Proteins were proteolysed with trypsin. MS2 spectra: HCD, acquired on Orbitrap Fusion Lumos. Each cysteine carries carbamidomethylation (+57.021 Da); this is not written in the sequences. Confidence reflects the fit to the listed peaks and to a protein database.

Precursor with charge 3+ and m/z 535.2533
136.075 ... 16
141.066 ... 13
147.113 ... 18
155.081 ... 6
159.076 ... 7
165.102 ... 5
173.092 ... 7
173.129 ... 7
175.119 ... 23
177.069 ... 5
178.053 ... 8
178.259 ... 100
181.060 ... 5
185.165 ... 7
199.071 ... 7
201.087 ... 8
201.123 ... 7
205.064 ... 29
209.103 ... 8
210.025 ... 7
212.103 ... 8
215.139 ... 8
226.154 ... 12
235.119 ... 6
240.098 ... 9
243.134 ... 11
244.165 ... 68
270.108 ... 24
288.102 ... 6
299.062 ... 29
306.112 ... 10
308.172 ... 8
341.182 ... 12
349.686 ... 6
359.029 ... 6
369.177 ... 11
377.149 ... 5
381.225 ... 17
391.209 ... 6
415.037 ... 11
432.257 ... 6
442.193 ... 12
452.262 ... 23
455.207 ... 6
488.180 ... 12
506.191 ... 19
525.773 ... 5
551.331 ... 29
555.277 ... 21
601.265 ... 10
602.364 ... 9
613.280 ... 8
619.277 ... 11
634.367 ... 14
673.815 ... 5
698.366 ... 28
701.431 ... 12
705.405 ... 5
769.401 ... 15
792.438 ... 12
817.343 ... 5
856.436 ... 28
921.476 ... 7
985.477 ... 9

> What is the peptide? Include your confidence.
1. M[Oxidation]GTAEIESAM[Oxidation]VAHPK	confident, 99%

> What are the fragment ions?
m/z 147.113: y(1)+
m/z 244.165: y(2)+
m/z 381.225: y(3)+
m/z 452.262: y(4)+
m/z 551.331: y(5)+
m/z 698.366: y(6)+
m/z 349.686: y(6)++
m/z 769.401: y(7)+
m/z 856.436: y(8)+
m/z 985.477: y(9)+
m/z 205.064: b(2)+
m/z 306.112: b(3)+
m/z 377.149: b(4)+
m/z 506.191: b(5)+
m/z 619.277: b(6)+
m/z 226.154: y(2)-H2O+
m/z 634.367: y(6)-CH4SO+
m/z 705.405: y(7)-CH4SO+
m/z 792.438: y(8)-CH4SO+
m/z 921.476: y(9)-CH4SO+
m/z 141.066: b(2)-CH4SO+
m/z 288.102: b(3)-H2O+
m/z 442.193: b(5)-CH4SO+
m/z 488.180: b(5)-H2O+
m/z 555.277: b(6)-CH4SO+
m/z 601.265: b(6)-H2O+
m/z 817.343: b(8)-H2O+
m/z 177.069: a(2)+
m/z 155.081: internal-TA-H2O
m/z 159.076: internal-GT
m/z 173.092: internal-TA
m/z 201.087: internal-AE
m/z 209.103: internal-AH
m/z 215.139: internal-EI-CO
m/z 235.119: internal-HP
m/z 243.134: internal-EI
m/z 308.172: internal-VAH
m/z 455.207: internal-M[Oxidation]VAH

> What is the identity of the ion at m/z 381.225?
m/z 381.225 is identified as y(3)+, representing the last 3 residues (HPK), charge 1+.

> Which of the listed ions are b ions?
b2, b3, b4, b5 and b6.

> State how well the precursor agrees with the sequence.
The m/z calculates to 535.2533, so the error is -0.1 ppm.